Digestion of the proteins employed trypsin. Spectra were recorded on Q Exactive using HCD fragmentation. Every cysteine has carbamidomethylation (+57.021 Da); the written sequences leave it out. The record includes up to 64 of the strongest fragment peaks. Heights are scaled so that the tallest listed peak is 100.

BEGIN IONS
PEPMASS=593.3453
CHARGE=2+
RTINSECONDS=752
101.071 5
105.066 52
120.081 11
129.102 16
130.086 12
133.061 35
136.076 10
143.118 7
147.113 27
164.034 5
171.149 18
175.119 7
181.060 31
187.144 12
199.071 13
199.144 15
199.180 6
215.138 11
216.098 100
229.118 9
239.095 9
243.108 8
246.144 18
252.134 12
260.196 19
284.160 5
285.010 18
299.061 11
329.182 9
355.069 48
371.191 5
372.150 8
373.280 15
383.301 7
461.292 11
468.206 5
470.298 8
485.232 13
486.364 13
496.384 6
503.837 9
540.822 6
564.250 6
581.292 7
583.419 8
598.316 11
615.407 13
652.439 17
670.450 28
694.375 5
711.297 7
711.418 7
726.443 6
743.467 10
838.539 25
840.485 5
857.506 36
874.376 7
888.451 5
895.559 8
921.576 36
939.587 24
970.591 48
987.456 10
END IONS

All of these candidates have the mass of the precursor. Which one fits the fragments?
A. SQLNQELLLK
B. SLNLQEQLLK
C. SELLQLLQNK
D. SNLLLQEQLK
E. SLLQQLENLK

A fits best.

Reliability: confident, 99%
Fragment annotation:
- 147.113: y1 +K
- 260.196: y2 +L
- 373.280: y3 +L
- 486.364: y4 +L
- 615.407: y5 +E
- 743.467: y6 +Q
- 857.506: y7 +N
- 970.591: y8 +L
- 216.098: b2 +SQ
- 329.182: b3 +L
- 129.102: y1-H2O
- 130.086: y1-NH3
- 726.443: y6-NH3
- 840.485: y7-NH3
- 540.822: y9-H2O++
- 199.071: b2-NH3
- 371.191: int QEL
- 372.150: int NQE
- 485.232: int LNQE
- 101.071: imm. Q